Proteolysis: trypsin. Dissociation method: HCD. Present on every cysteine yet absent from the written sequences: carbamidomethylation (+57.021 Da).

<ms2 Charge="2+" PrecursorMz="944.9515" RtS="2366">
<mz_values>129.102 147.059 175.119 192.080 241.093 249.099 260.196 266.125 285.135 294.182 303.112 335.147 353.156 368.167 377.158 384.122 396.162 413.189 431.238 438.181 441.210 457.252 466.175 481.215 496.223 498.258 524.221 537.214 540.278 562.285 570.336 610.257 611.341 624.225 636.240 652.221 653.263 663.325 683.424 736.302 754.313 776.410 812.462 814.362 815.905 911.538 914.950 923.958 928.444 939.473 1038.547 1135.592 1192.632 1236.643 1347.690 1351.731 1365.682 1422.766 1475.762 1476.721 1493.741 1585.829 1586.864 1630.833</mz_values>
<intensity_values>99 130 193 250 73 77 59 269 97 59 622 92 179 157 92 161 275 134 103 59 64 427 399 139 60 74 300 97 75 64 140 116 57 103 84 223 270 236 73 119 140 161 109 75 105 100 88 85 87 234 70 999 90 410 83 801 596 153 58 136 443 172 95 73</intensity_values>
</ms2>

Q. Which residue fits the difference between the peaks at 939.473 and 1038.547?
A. gap=99.074; residue=valine (V); residue mass=99.068

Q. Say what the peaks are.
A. 175.119 is y1 +R, 663.325 is y7, 776.410 is y8 +L, 939.473 is y9 +Y, 1038.547 is y10 +V, 1135.592 is y11 +P, 1236.643 is y12 +T, 1365.682 is y13 +E, 1493.741 is y14 +Q, 815.905 is y15^2+ +H, 396.162 is b3 +(+43.01)-SQH, 524.221 is b4 +Q, 653.263 is b5 +E, 754.313 is b6 +T, 1476.721 is y14-NH3, 241.093 is b2-H2O, 636.240 is b5-NH3, 736.302 is b6-H2O, 368.167 is a3, 496.223 is a4, 266.125 is internal-QH

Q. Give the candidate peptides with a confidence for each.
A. (+43.01)-SQHQETPVYLGATAGMR 0.99

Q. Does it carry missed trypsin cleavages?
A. Zero.

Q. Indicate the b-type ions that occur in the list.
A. b3, b4, b5 and b6.

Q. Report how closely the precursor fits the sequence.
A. By calculation the m/z is 944.9521, which means an error of -0.7 ppm.

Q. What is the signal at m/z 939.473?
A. m/z 939.473, ion y9, the last 9 residues (YLGATAGMR), charge 1+.